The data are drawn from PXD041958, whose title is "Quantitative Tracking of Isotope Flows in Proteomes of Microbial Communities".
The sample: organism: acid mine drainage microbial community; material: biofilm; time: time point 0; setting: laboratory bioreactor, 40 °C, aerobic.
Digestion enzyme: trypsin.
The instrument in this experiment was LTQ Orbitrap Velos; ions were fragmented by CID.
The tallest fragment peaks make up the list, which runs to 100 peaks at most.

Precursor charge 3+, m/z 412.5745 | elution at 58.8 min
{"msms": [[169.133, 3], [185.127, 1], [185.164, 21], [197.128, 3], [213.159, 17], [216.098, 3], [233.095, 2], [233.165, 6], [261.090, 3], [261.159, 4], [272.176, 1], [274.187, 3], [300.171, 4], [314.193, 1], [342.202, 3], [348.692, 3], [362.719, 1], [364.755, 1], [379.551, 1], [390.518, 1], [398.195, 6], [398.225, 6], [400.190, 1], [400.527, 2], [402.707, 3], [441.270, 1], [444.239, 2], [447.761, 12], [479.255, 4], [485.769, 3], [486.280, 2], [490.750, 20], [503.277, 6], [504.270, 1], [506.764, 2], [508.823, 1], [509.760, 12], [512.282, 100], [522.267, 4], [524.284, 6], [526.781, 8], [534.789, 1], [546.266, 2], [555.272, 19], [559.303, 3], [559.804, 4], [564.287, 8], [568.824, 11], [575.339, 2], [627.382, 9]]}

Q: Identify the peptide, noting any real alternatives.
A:
#1 VLEVVIEHAAR - 99%

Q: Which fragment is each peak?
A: y9++ = 512.282, a2+ = 185.164, b2+ = 213.159, y8++ = 447.761, y10++ = 568.824, y9-H2O++ = 503.277, y7++ = 398.225, b3+ = 342.202, y6++ = 348.692, b4+ = 441.270, y10+++ = 379.551